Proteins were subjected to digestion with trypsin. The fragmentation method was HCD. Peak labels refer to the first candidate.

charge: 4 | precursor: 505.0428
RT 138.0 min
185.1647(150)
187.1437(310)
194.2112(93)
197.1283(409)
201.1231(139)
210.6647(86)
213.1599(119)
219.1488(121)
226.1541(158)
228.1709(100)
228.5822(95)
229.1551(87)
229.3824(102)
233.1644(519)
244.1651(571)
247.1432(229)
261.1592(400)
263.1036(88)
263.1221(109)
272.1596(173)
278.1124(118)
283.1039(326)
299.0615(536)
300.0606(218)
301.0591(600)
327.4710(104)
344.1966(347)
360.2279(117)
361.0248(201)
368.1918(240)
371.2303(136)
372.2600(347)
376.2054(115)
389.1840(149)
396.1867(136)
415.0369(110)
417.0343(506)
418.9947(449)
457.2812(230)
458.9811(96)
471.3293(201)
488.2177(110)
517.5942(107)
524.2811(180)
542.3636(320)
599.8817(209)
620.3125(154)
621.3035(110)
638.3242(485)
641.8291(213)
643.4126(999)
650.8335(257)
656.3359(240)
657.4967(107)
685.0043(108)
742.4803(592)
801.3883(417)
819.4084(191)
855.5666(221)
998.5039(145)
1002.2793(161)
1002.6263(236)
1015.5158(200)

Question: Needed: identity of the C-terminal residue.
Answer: K = lysine.

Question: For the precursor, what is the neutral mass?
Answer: Multiplying (m/z − 1.00728) by 4 gives a neutral mass of 2016.142 Da.

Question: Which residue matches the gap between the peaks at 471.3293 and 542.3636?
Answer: The spacing comes out at 71.0343. That corresponds to alanine (A), residue mass 71.0371.

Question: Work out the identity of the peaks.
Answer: 244.1651 y2 +PK, 372.2600 y3 +K, 471.3293 y4 +V, 542.3636 y5 +A, 643.4126 y6 +T, 742.4803 y7 +V, 855.5666 y8 +L, 1002.6263 y9 +F, 599.8817 y11²⁺ +PV, 656.3359 b6, 819.4084 b7 +Y, 1015.5158 b9 +PV, 226.1541 y2-H2O, 283.1039 b3-H2O, 396.1867 b4-H2O, 524.2811 b5-H2O, 638.3242 b6-H2O, 801.3883 b7-H2O, 998.5039 b9-NH3, 272.1596 internal VTA, 344.1966 internal PVF, 360.2279 internal VFL, 371.2303 internal VTAV, 457.2812 internal PVFL

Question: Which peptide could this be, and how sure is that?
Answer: EGNLKNYPVFLVTAVKPK
Confidence in the match: 0.99
Lower-ranked matches: n/a

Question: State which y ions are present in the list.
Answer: y2, y3, y4, y5, y6, y7, y8, y9 and y11.

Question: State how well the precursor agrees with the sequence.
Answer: Calculated m/z: 505.0425; error: +0.6 ppm.

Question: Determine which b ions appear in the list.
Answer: b6, b7 and b9.